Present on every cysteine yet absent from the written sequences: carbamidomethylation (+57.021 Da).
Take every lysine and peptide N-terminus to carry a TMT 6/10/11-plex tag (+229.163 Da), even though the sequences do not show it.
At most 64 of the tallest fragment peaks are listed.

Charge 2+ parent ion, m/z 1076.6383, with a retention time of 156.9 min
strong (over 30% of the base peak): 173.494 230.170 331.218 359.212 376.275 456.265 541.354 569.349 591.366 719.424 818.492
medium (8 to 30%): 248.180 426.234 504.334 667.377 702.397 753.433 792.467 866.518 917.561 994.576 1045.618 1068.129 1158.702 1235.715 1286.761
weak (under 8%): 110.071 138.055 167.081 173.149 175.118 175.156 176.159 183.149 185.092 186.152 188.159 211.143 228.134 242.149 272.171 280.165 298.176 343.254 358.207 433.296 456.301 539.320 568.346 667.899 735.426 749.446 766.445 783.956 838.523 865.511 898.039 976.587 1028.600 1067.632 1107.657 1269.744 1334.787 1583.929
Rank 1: EPLPSLQLQVVQSQK
Conf.: confident
Modified residues: only the fixed ones
Formula: C91[13C]8H168N22[15N]2O28
Calculated monoisotopic mass: 2151.2669 Da
Intensity explained: 86%
Order not shown by the fragments: P4-S5
Matched peaks: 376.275: y1, 504.334: y2, 591.366: y3, 719.424: y4, 818.492: y5, 917.561: y6, 1045.618: y7, 1158.702: y8, 1286.761: y9, 1583.929: y12, 792.467: y12 2+, 359.212: b1, 456.265: b2, 569.349: b3, 753.433: b5, 866.518: b6, 994.576: b7, 1107.657: b8, 1235.715: b9, 1334.787: b10, 702.397: y4-NH3, 1028.600: y7-NH3, 1269.744: y9-NH3, 783.956: y12-NH3 2+, 735.426: b5-H2O, 331.218: a1, 541.354: a3, 838.523: a6, 1067.632: p-H2O 2+, 1068.129: p-NH3 2+, 167.081: internal-PS-H2O, 183.149: internal-PL-CO, 185.092: internal-PS, 211.143: internal-PL, 228.134: internal-QV, 242.149: internal-LQ, 280.165: internal-LPS-H2O, 298.176: internal-LPS, 426.234: internal-PSLQ, 539.320: internal-PSLQL, 667.377: internal-PSLQLQ, 230.170: tag ion

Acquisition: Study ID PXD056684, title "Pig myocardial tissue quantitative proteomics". Organism of origin: Sus scrofa domesticus. Conditions of this sample: strain: Large White; material: myocardial tissue. Digestion enzyme: trypsin. Mass spectrometer Orbitrap Fusion, fragmentation HCD.